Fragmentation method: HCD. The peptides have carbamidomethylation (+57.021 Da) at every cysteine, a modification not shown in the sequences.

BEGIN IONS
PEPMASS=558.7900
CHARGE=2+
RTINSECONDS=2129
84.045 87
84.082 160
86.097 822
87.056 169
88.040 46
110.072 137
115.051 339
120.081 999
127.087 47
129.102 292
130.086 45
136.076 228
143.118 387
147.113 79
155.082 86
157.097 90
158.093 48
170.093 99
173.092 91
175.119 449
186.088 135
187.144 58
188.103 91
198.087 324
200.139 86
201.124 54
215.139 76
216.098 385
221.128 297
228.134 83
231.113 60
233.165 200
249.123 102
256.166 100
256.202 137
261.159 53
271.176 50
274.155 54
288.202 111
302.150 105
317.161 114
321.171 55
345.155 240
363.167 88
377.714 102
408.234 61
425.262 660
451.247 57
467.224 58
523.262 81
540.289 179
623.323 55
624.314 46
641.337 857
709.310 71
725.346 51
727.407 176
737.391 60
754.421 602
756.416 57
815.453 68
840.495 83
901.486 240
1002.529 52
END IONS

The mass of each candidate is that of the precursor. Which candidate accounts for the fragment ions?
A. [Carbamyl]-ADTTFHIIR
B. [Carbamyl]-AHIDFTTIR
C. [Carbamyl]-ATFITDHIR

Answer: C, [Carbamyl]-ATFITDHIR. Counting the matched b and y ions gives 4 for A, 4 for B and 14 for C.

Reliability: good
Assignments:
| m/z | ion |
|---|---|
| 86.097 | Imm-L/I |
| 87.056 | a(1) |
| 88.040 | Imm-D |
| 110.072 | Imm-H |
| 115.051 | b(1) |
| 120.081 | Imm-F |
| 158.093 | y(1)-NH3 |
| 175.119 | y(1) |
| 187.144 | int(IT-CO) |
| 188.103 | a(2) |
| 198.087 | b(2)-H2O |
| 215.139 | int(IT) |
| 216.098 | b(2) |
| 221.128 | int(TF-CO) |
| 231.113 | int(TF-H2O) |
| 233.165 | int(FI-CO) |
| 249.123 | int(TF) |
| 261.159 | int(FI) |
| 271.176 | y(2)-NH3 |
| 288.202 | y(2) |
| 321.171 | y(5)++ |
| 345.155 | b(3)-H2O |
| 363.167 | b(3) |
| 377.714 | y(6)++ |
| 408.234 | y(3)-NH3 |
| 425.262 | y(3) |
| 451.247 | y(7)++ |
| 467.224 | int(ITDH) |
| 523.262 | y(4)-NH3 |
| 540.289 | y(4) |
| 623.323 | y(5)-H2O |
| 624.314 | y(5)-NH3 |
| 641.337 | y(5) |
| 737.391 | y(6)-NH3 |
| 754.421 | y(6) |
| 901.486 | y(7) |
| 1002.529 | y(8) |